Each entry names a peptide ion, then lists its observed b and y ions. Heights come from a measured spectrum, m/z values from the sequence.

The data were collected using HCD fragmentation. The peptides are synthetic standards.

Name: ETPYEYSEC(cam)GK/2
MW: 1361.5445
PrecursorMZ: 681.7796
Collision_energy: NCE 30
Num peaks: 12
147.113 13 y1
204.134 49 y2
231.098 65 b2
364.165 162 y3
493.208 64 y4
566.734 999 y9²⁺
580.240 254 y5
617.258 20 y10²⁺
743.303 385 y6
872.345 510 y7
1035.409 389 y8
1132.462 360 y9

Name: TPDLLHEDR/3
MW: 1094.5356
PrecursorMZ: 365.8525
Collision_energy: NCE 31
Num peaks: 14
175.119 411 y1
199.108 30 b2
278.627 644 y4²⁺
290.146 325 y2
314.135 36 b3
335.169 378 y5²⁺
391.711 300 y6²⁺
419.188 589 y3
449.225 934 y7²⁺
497.751 372 y8²⁺
556.247 999 y4
669.331 468 y5
782.416 194 y6
897.442 254 y7

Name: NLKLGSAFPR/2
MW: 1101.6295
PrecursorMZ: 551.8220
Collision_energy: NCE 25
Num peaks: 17
175.119 34 y1
228.134 264 b2
272.172 84 y2
356.229 135 b3
419.240 49 y3
438.259 850 y8²⁺
469.313 376 b4
490.277 45 y4
494.801 147 y9²⁺
526.335 64 b5
577.309 115 y5
613.367 16 b6
634.331 849 y6
684.404 21 b7
747.415 999 y7
831.472 28 b8
875.510 305 y8

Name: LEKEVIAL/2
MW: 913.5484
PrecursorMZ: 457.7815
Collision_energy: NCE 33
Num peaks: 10
132.102 999 y1
203.139 810 y2
243.134 170 b2
371.229 105 b3
500.271 264 b4
599.340 575 b5
672.429 184 y6
712.424 243 b6
783.461 117 b7
801.472 61 y7

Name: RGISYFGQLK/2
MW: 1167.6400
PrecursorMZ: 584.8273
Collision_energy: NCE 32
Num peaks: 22
147.113 520 y1
214.130 7 b2
260.197 402 y2
289.158 7 b5²⁺
327.214 38 b3
362.692 72 b6²⁺
388.255 25 y3
391.203 135 b7²⁺
414.246 46 b4
445.277 101 y4
455.233 32 b8²⁺
511.775 24 b9²⁺
577.309 397 b5
592.345 60 y5
724.378 352 b6
755.409 18 y6
781.399 348 b7
842.441 32 y7
909.458 999 b8
955.525 8 y8
1012.546 45 y9
1022.542 341 b9

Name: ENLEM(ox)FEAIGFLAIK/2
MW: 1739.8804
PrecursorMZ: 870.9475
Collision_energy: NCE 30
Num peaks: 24
147.113 276 y1
244.093 756 b2
260.197 249 y2
331.234 373 y3
357.177 288 b3
444.318 311 y4
486.219 125 b4
591.386 143 y5
628.341 59 y11²⁺
633.255 69 b5
648.408 980 y6
692.863 23 y12²⁺
749.405 26 y13²⁺
761.492 481 y7
780.323 29 b6
832.529 782 y8
909.366 20 b7
961.572 735 y9
980.403 81 b8
1108.640 999 y10
1150.509 29 b10
1255.676 578 y11
1384.718 325 y12
1497.802 87 y13

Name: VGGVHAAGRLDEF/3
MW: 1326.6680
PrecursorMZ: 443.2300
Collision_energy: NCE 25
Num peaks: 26
157.097 24 b2
166.086 35 y1
214.119 4 b3
225.627 15 b5²⁺
261.145 6 b6²⁺
295.129 2 y2
296.664 1 b7²⁺
313.187 2 b4
403.225 1 b9²⁺
404.203 1 y7²⁺
410.156 1 y3
439.722 4 y8²⁺
450.246 8 b5
508.251 130 y9²⁺
517.281 18 b11²⁺
521.283 2 b6
557.786 11 y10²⁺
581.802 76 b12²⁺
586.296 90 y11²⁺
592.320 3 b7
614.807 999 y12²⁺
679.341 2 y5
736.362 26 y6
807.400 53 y7
878.437 64 y8
1015.496 9 y9

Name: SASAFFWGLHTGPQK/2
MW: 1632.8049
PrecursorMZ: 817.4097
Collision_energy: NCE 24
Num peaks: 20
147.113 377 y1
159.076 123 b2
317.146 188 b4
372.224 95 y3
429.246 229 y4
464.214 263 b5
530.293 303 y5
585.806 115 y10²⁺
611.282 93 b6
659.341 243 y11²⁺
667.352 391 y6
738.375 682 y13²⁺
797.362 117 b7
837.458 872 y8
967.467 94 b9
1023.537 999 y9
1104.526 142 b10
1170.605 746 y10
1205.574 156 b11
1317.674 439 y11

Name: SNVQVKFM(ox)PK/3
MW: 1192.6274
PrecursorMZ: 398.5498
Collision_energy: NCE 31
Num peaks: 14
147.113 559 y1
202.082 505 b2
244.166 999 y2
301.151 101 b3
333.686 96 y5²⁺
383.220 320 y6²⁺
391.201 351 y3
447.249 207 y7²⁺
496.784 484 y8²⁺
538.269 831 y4
553.805 160 y9²⁺
666.364 684 y5
765.433 769 y6
893.491 99 y7

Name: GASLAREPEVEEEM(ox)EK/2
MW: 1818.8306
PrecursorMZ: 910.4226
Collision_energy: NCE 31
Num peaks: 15
147.113 700 y1
276.155 303 y2
423.191 268 y3
634.810 281 b12²⁺
681.276 433 y5
685.363 415 b7
699.331 242 b13²⁺
810.319 275 y6
846.393 408 y14²⁺
911.458 833 b9
1010.527 824 b10
1135.482 361 y9
1139.569 999 b11
1268.612 708 b12
1397.654 860 b13